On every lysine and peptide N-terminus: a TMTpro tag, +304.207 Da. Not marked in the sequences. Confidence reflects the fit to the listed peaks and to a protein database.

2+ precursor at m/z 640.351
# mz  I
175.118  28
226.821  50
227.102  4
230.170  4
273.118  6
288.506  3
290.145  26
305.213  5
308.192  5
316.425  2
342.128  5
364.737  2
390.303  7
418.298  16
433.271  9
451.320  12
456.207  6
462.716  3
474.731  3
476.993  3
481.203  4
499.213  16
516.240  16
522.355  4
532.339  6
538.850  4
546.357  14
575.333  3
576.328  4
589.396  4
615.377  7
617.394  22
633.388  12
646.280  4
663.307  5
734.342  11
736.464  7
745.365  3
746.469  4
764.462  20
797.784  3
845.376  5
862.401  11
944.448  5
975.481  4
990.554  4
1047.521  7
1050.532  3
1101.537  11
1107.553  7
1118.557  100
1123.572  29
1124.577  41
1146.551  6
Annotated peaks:
175.118  y1
273.118  y2-17
290.145  y2
305.213  tag ion
342.128  PED internal
390.303  a1
418.298  b1
499.213  y4-17
516.240  y4
546.357  b2
589.396  a3
617.394  b3
646.280  y5-17
663.307  y5
734.342  y6
736.464  a4
764.462  b4
845.376  y7-17
862.401  y7
990.554  b6
Match: LQAFPEDR (near certain, 99%)
Modifications: only the fixed ones; Monoisotopic mass: 1278.6893 Da; Intensity explained: 38%; Bonds covered: 6 of 7; Taxon: Bdellovibrio bacteriovorus; Order not fixed by the main ion series: P5-E6

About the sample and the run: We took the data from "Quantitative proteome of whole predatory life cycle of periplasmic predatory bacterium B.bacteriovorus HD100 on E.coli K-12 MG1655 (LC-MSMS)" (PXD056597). Material from Bdellovibrio bacteriovorus HD100 was analysed. Recorded for this sample: strain: HD100 and K-12 MG1655; material: cell pellet; genotype: wild type; medium: Ca/HEPES buffer. Proteolytic enzyme: trypsin. The mass spectrometer was Orbitrap Fusion Lumos.